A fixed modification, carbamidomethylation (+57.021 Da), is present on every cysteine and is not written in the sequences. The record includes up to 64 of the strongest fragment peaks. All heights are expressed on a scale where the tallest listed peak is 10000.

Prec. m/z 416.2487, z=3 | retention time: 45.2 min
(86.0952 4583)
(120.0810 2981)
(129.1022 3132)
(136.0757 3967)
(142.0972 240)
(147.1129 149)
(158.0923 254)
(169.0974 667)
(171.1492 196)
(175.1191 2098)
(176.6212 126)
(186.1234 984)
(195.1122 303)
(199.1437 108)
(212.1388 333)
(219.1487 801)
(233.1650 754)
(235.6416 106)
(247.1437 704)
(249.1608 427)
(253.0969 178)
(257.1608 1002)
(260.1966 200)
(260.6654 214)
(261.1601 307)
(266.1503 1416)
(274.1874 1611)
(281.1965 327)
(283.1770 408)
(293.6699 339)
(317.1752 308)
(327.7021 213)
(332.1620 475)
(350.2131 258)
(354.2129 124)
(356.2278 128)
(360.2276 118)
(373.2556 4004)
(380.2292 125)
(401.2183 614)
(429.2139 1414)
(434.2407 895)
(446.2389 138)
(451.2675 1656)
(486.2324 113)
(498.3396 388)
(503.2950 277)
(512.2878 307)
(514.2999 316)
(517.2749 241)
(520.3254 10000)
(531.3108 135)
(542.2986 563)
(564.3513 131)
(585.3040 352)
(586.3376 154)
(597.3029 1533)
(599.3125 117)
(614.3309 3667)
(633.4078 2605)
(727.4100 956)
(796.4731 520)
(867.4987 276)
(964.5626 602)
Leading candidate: GKPPAYLFVVR
Conf.: 0.98
Mods: none
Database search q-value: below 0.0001
Observed mass: 1245.724 Da
Fragment assignments:
(86.0952 4583) = Imm-L/I
(120.0810 2981) = Imm-F
(129.1022 3132) = ?
(136.0757 3967) = Imm-Y
(142.0972 240) = ?
(147.1129 149) = ?
(158.0923 254) = y1-NH3
(169.0974 667) = b2-NH3
(171.1492 196) = VV-CO internal
(175.1191 2098) = y1
(176.6212 126) = ?
(186.1234 984) = b2
(195.1122 303) = PP internal
(199.1437 108) = VV internal
(212.1388 333) = ?
(219.1487 801) = FV-CO internal
(233.1650 754) = LF-CO internal
(235.6416 106) = ?
(247.1437 704) = FV internal
(249.1608 427) = ?
(253.0969 178) = ?
(257.1608 1002) = y2-NH3
(260.1966 200) = ?
(260.6654 214) = y4^2
(261.1601 307) = LF internal
(266.1503 1416) = b3-NH3
(274.1874 1611) = y2
(281.1965 327) = ?
(283.1770 408) = b3
(293.6699 339) = ?
(317.1752 308) = ?
(327.7021 213) = ?
(332.1620 475) = PAY internal
(350.2131 258) = ?
(354.2129 124) = ?
(356.2278 128) = y3-NH3
(360.2276 118) = LFV internal
(373.2556 4004) = y3
(380.2292 125) = b4
(401.2183 614) = ?
(429.2139 1414) = PPAY internal
(434.2407 895) = b5-NH3
(446.2389 138) = ?
(451.2675 1656) = b5
(486.2324 113) = ?
(498.3396 388) = ?
(503.2950 277) = y4-NH3
(512.2878 307) = ?
(514.2999 316) = ?
(517.2749 241) = ?
(520.3254 10000) = y4
(531.3108 135) = y9^2
(542.2986 563) = PPAYL internal
(564.3513 131) = ?
(585.3040 352) = ?
(586.3376 154) = a6
(597.3029 1533) = b6-NH3
(599.3125 117) = ?
(614.3309 3667) = b6
(633.4078 2605) = y5
(727.4100 956) = b7
(796.4731 520) = y6
(867.4987 276) = ?
(964.5626 602) = y8

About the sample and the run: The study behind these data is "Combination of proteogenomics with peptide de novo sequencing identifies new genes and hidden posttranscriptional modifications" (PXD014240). Organism(s): Sordaria macrospora. Conditions of this sample: strain: R19027 (wild type); genotype: wild type; genome: PRJNA391581; material: mycelium; time: 7 days; medium: BMM liquid medium; method: trypsin digestion, pH 8. For digestion, trypsin was used.